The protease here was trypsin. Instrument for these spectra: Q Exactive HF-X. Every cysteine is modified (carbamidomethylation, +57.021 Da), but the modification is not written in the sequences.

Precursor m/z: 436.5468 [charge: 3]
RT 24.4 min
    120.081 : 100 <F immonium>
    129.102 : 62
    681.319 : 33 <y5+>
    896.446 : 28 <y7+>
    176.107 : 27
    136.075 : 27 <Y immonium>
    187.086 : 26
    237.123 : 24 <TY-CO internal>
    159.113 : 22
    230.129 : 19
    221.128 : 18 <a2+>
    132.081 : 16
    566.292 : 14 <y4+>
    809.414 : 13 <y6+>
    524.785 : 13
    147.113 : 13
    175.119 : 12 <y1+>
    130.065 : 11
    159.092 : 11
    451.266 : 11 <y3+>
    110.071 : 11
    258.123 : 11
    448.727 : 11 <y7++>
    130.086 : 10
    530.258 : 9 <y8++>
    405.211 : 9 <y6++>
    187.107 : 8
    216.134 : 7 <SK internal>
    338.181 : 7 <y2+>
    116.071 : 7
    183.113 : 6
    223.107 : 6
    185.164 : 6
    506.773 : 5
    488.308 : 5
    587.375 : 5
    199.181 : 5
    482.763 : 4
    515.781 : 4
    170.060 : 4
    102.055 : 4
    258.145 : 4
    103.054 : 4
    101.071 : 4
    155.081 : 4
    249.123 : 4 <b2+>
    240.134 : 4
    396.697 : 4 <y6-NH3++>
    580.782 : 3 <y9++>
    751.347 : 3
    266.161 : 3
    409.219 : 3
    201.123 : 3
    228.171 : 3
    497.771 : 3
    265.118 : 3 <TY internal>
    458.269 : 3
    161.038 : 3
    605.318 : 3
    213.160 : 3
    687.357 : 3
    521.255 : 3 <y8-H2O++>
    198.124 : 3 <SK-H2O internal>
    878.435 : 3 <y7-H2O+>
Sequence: FTYSKDDIYR (secure, 99%)
Mods: none | Elemental formula: C60H86N14O19 | Error: -0.6 ppm | Matched intensity: 48% | Bond coverage: 9 of 9 | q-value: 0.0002 | Measured neutral mass: 1306.619 Da